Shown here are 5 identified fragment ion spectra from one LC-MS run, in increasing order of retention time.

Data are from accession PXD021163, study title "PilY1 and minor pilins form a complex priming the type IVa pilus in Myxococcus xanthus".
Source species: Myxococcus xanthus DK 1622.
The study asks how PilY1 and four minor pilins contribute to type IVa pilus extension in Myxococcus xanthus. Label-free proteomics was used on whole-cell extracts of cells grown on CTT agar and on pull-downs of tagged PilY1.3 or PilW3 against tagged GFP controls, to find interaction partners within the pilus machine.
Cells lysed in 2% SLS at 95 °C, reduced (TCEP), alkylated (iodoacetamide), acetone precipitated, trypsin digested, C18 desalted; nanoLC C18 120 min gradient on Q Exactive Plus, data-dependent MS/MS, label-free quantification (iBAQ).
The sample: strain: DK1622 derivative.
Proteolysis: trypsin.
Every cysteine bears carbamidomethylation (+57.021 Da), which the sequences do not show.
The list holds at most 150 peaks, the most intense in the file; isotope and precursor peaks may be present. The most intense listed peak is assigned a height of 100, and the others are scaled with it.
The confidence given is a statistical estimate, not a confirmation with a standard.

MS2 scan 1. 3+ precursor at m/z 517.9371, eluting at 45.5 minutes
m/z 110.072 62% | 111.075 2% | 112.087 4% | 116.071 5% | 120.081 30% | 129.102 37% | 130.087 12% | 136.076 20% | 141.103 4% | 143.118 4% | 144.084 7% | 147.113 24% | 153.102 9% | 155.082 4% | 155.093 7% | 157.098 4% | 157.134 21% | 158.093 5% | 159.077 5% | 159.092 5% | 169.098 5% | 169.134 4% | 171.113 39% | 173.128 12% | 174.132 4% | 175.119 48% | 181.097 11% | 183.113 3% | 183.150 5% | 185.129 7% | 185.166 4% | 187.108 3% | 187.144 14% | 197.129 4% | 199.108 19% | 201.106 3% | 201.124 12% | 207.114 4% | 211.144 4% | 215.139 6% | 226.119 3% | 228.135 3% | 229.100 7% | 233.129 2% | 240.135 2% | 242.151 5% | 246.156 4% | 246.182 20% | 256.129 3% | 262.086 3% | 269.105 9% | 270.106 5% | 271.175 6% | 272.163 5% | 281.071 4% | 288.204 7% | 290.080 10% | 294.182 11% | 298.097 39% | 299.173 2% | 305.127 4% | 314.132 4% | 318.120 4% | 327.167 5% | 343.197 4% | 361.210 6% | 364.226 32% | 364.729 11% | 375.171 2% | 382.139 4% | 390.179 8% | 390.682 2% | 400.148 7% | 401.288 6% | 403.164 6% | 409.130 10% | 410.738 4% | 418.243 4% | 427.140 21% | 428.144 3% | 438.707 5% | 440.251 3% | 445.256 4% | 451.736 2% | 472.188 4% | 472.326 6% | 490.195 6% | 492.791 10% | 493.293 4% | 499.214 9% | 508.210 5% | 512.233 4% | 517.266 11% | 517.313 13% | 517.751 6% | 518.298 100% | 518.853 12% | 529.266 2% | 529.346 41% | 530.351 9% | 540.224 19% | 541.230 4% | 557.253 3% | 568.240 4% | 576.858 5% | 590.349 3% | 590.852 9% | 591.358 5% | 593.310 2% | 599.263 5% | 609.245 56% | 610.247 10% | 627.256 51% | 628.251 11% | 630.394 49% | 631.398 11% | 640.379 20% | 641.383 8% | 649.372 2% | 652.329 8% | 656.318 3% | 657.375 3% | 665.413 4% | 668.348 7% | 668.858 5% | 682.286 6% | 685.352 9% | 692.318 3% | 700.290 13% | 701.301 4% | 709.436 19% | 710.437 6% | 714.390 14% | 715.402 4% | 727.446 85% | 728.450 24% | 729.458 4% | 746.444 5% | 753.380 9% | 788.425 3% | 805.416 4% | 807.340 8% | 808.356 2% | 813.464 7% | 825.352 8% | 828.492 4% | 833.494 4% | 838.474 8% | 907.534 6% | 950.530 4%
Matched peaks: 175.119 = y1, 288.204 = y2, 401.288 = y3, 472.326 = y4, 529.346 = y5, 630.394 = y6, 727.446 = y7, 364.226 = y7^2, 828.492 = y8, 298.097 = b2, 427.140 = b3, 540.224 = b4, 627.256 = b5, 314.132 = b5^2, 825.352 = b7, 512.233 = b9^2, 158.093 = y1-NH3, 271.175 = y2-NH3, 709.436 = y7-H2O, 907.534 = y9-H2O, 409.130 = b3-H2O, 609.245 = b5-H2O, 305.127 = b5-H2O^2, 807.340 = b7-H2O, 599.263 = a5, 157.134 = AL-CO internal, 159.077 = TG internal, 171.113 = PT-CO internal, 173.128 = LS-CO internal, 181.097 = PT-H2O internal, 183.113 = LS-H2O internal, 185.129 = AL internal, 199.108 = PT internal, 201.124 = LS internal, 242.151 = GAL internal, 256.129 = PTG internal, 262.086 = CE-CO internal, 290.080 = CE internal, 327.167 = PTGA internal, 343.197 = TGAL internal, 403.164 = CEL internal, 440.251 = PTGAL internal, 490.195 = CELS internal, 110.072 = immonium H, 112.087 = immonium R-NH3, 111.075 = immonium H+i, 174.132 = LS-CO internal+i, 364.729 = y7^2+i, 428.144 = b3+i, 530.351 = y5+i, 541.230 = b4+i, 610.247 = b5-H2O+i, 631.398 = y6+i, 710.437 = y7-H2O+i, 728.450 = y7+i, 729.458 = y7+2i
Interpretation: HCELSPTPTGALLR [99%]
Calculated mass: 1550.7875 Da
Precursor mass error: +1.3 ppm

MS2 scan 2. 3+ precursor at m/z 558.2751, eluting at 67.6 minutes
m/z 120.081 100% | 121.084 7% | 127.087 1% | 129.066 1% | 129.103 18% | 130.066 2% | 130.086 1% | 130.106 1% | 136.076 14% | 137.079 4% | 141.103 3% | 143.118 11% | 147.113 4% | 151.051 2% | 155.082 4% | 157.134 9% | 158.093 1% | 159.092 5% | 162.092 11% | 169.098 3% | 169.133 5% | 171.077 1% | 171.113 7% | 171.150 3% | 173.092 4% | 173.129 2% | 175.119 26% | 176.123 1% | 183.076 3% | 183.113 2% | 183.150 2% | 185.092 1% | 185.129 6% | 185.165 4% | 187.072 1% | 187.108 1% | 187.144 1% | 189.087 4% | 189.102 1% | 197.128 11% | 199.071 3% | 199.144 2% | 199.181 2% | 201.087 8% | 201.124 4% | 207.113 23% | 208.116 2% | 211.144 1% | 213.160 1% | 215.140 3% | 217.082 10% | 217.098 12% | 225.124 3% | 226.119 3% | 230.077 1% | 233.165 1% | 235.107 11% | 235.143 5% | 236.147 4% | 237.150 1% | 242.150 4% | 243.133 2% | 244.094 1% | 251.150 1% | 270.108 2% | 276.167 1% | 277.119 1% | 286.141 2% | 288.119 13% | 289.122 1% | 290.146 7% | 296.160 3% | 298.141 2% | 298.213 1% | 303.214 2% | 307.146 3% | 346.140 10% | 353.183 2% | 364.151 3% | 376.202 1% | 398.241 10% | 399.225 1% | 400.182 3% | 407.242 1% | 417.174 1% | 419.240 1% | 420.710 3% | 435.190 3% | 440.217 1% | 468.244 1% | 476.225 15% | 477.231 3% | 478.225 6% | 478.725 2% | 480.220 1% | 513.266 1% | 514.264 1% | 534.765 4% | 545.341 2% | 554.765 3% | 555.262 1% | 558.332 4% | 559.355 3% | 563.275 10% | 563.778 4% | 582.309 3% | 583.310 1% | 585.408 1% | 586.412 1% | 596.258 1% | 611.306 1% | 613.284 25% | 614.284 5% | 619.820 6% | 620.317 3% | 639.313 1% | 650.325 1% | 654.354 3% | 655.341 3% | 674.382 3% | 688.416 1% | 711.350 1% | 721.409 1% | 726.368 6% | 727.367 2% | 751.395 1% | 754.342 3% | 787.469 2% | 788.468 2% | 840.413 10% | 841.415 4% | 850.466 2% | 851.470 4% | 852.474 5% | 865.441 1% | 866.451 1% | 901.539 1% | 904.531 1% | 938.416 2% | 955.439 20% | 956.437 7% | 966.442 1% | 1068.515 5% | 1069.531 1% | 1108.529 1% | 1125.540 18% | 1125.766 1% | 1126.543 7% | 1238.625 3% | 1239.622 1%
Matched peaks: 175.119 = y1, 290.146 = y2, 476.225 = y3, 613.284 = y4, 307.146 = y4^2, 726.368 = y5, 840.413 = y6, 420.710 = y6^2, 955.439 = y7, 478.225 = y7^2, 1068.515 = y8, 534.765 = y8^2, 1125.540 = y9, 563.275 = y9^2, 1238.625 = y10, 619.820 = y10^2, 655.341 = y11^2, 235.107 = b2, 364.151 = b3, 435.190 = b4, 158.093 = y1-NH3, 596.258 = y4-NH3, 298.141 = y4-H2O^2, 938.416 = y7-NH3, 554.765 = y9-NH3^2, 611.306 = y10-NH3^2, 711.350 = y12-NH3^2, 217.098 = b2-H2O, 346.140 = b3-H2O, 417.174 = b4-H2O, 207.113 = a2, 143.118 = LG-CO internal, 157.134 = AL-CO internal, 171.113 = LG internal, 173.092 = EA-CO internal, 183.076 = EA-H2O internal, 185.129 = AL internal, 189.087 = SE-CO internal, 199.071 = SE-H2O internal, 201.087 = EA internal, 217.082 = SE internal, 230.077 = DN internal, 242.150 = ALG internal, 251.150 = IH internal, 270.108 = SEA-H2O internal, 286.141 = GID internal, 288.119 = SEA internal, 399.225 = LGID internal, 400.182 = GIDN internal, 480.220 = DNIH internal, 120.081 = immonium F, 159.092 = immonium W, 121.084 = immonium F+i, 176.123 = y1+i, 208.116 = a2+i, 289.122 = SEA internal+i, 477.231 = y3+i, 478.725 = y7^2+i, 555.262 = y9-NH3^2+i, 563.778 = y9^2+i, 614.284 = y4+i, 620.317 = y10^2+i, 727.367 = y5+i, 841.415 = y6+i, 956.437 = y7+i, 1126.543 = y9+i, 1239.622 = y10+i
Interpretation: FSEALGIDNIHWDR [99%]
Calculated mass: 1671.8005 Da
Precursor mass error: +1.8 ppm

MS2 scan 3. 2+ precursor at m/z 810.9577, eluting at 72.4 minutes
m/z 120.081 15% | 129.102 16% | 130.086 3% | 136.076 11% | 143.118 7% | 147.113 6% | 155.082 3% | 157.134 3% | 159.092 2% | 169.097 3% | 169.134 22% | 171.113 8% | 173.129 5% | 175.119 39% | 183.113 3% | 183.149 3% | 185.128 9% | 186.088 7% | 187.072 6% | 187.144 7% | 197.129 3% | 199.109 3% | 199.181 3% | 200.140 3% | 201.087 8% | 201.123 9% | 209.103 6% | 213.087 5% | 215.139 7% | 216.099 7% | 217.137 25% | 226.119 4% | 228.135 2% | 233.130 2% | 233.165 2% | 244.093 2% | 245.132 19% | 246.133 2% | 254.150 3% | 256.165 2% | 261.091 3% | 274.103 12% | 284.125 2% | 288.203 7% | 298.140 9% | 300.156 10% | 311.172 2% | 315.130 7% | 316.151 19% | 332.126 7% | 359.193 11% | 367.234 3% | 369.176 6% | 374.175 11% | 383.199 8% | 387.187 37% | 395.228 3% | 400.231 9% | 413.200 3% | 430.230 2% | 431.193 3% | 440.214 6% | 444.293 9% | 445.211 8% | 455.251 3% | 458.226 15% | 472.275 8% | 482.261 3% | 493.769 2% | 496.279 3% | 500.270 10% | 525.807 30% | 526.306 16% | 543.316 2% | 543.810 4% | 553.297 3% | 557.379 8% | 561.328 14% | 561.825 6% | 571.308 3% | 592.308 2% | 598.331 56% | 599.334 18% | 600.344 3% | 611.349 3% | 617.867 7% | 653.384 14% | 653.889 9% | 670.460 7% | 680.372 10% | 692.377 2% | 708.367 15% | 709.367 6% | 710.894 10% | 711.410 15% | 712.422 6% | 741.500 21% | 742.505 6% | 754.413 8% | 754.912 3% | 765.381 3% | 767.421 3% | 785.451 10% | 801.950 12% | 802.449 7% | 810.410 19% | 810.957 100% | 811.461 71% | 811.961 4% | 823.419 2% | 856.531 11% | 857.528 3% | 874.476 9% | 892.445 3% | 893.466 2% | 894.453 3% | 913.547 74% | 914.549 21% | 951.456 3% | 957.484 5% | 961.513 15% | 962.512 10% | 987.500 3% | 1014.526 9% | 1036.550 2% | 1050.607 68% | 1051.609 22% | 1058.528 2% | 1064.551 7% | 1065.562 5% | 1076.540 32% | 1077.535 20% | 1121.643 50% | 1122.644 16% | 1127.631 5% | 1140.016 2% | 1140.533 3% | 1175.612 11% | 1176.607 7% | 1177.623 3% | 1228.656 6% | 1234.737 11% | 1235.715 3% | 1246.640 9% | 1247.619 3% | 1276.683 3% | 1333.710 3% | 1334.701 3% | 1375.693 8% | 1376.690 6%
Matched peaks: 175.119 = y1, 288.203 = y2, 444.293 = y4, 557.379 = y5, 670.460 = y6, 741.500 = y7, 856.531 = y8, 913.547 = y9, 1050.607 = y10, 525.807 = y10^2, 1121.643 = y11, 561.328 = y11^2, 1234.737 = y12, 617.867 = y12^2, 653.384 = y13^2, 710.894 = y14^2, 754.413 = y15^2, 201.123 = b2, 316.151 = b3, 387.187 = b4, 500.270 = b5, 571.308 = b6, 708.367 = b7, 765.381 = b8, 383.199 = b8^2, 951.456 = b10, 1064.551 = b11, 1333.710 = b14, 183.113 = b2-H2O, 298.140 = b3-H2O, 369.176 = b4-H2O, 482.261 = b5-H2O, 553.297 = b6-H2O, 173.129 = a2, 359.193 = a4, 472.275 = a5, 543.316 = a6, 680.372 = a7, 1036.550 = a11, 801.950 = prec-H2O^2, 810.957 = prec^2, 143.118 = LG-CO internal, 157.134 = AL-CO internal, 171.113 = LG internal, 185.128 = AL internal, 187.072 = DA internal, 209.103 = AH internal, 244.093 = GDA internal, 256.165 = ALA internal, 274.103 = SDA internal, 300.156 = DAL internal, 526.306 = y10^2+i, 561.825 = y11^2+i, 653.889 = y13^2+i, 709.367 = b7+i, 742.505 = y7+i, 754.912 = y15^2+i, 802.449 = prec-H2O^2+i, 811.461 = prec^2+i, 811.961 = prec^2+2i, 857.528 = y8+i, 914.549 = y9+i, 1051.609 = y10+i, 1065.562 = b11+i, 1122.644 = y11+i
Interpretation: LSDALAHGDAILGVIR [99%]
Calculated mass: 1619.8995 Da
Precursor mass error: +0.8 ppm

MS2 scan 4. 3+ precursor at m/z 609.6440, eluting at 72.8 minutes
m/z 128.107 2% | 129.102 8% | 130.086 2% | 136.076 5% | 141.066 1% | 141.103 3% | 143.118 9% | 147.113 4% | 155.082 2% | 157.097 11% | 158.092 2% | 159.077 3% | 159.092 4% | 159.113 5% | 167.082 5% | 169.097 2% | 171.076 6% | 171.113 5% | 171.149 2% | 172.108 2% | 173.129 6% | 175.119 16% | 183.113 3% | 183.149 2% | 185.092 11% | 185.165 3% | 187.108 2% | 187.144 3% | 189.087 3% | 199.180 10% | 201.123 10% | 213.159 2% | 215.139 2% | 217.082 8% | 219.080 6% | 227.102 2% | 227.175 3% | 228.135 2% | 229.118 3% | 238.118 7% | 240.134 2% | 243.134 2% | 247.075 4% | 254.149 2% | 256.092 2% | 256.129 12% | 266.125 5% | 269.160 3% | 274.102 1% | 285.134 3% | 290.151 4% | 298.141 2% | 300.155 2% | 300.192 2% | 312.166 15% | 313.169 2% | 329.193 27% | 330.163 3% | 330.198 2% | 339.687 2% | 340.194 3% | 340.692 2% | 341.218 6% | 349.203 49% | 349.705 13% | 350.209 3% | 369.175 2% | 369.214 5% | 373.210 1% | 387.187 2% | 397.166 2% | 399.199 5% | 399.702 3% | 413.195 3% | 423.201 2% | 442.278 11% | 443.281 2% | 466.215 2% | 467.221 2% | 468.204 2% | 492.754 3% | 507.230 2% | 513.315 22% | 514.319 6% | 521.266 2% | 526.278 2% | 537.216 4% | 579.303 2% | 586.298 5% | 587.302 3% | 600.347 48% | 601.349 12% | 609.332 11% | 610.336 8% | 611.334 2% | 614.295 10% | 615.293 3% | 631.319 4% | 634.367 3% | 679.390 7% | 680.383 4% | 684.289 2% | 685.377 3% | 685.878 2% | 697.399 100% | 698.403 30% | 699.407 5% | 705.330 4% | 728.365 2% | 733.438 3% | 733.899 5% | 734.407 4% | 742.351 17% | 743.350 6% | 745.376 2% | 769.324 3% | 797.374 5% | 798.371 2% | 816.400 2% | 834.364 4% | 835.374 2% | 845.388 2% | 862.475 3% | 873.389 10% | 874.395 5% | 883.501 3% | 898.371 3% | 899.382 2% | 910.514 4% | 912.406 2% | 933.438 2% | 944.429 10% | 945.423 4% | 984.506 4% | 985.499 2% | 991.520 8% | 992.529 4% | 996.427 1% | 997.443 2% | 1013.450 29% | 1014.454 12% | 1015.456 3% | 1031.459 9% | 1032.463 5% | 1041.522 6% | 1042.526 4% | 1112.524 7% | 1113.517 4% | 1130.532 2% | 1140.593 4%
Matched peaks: 175.119 = y1, 329.193 = y3, 442.278 = y4, 513.315 = y5, 600.347 = y6, 697.399 = y7, 349.203 = y7^2, 883.501 = y9, 217.082 = b2, 330.163 = b3, 614.295 = b5, 742.351 = b6, 873.389 = b7, 944.429 = b8, 1031.459 = b9, 1130.532 = b10, 158.092 = y1-NH3, 312.166 = y3-NH3, 679.390 = y7-H2O, 340.194 = y7-H2O^2, 1013.450 = b9-H2O, 507.230 = b9-H2O^2, 1112.524 = b10-H2O, 189.087 = a2, 586.298 = a5, 141.066 = AS-H2O internal, 155.082 = PG internal, 157.097 = PS-CO internal, 159.077 = AS internal, 159.113 = SV-CO internal, 167.082 = PS-H2O internal, 169.097 = SV-H2O internal, 185.092 = PS internal, 187.108 = SV internal, 201.123 = DL-CO internal, 229.118 = DL internal, 238.118 = PSA-H2O internal, 256.129 = PSA internal, 266.125 = HQ internal, 285.134 = FH internal, 369.214 = PSAL internal, 397.166 = HQM internal, 413.195 = FHQ internal, 468.204 = HQMA internal, 526.278 = LFHQ internal, 313.169 = y3-NH3+i, 330.198 = y3+i, 340.692 = y7-H2O^2+i, 349.705 = y7^2+i, 350.209 = y7^2+2i, 443.281 = y4+i, 514.319 = y5+i, 587.302 = a5+i, 601.349 = y6+i, 615.293 = b5+i, 698.403 = y7+i, 699.407 = y7+2i, 743.350 = b6+i, 874.395 = b7+i, 1014.454 = b9-H2O+i, 1015.456 = b9-H2O+2i, 1032.463 = b9+i
Interpretation: TDLFHQMASVPSALPGR [99%]
Calculated mass: 1825.9145 Da
Precursor mass error: -2.4 ppm

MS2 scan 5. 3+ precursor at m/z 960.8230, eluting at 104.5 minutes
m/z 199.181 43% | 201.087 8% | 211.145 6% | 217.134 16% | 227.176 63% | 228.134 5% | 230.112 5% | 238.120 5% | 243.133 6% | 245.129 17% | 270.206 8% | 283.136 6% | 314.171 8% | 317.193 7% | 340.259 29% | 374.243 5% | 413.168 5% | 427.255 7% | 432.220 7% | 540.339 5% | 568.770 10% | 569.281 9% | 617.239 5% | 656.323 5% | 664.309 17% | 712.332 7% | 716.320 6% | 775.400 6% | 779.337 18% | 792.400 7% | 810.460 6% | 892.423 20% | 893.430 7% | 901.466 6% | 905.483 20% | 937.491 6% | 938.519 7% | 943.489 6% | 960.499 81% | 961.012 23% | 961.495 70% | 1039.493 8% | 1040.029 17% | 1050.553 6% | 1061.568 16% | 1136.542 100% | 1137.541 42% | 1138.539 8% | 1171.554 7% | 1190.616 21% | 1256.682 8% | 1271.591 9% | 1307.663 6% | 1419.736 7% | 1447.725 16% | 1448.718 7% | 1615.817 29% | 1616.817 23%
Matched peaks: 432.220 = y3, 664.309 = y5, 779.337 = y6, 892.423 = y7, 1039.493 = y8, 1136.542 = y9, 568.770 = y9^2, 1447.725 = y12, 1615.817 = y14, 227.176 = b2, 340.259 = b3, 540.339 = b5, 199.181 = a2, 201.087 = AE internal, 211.145 = IP internal, 217.134 = PF-CO internal, 245.129 = PF internal, 314.171 = LAE internal, 427.255 = LLAE internal, 893.430 = y7+i, 1137.541 = y9+i, 1138.539 = y9+2i, 1448.718 = y12+i, 1616.817 = y14+i
Interpretation: LLLAEFDYDGKPAPTIPFIDTMQER [99%]
Calculated mass: 2879.4415 Da
Precursor mass error: +2.0 ppm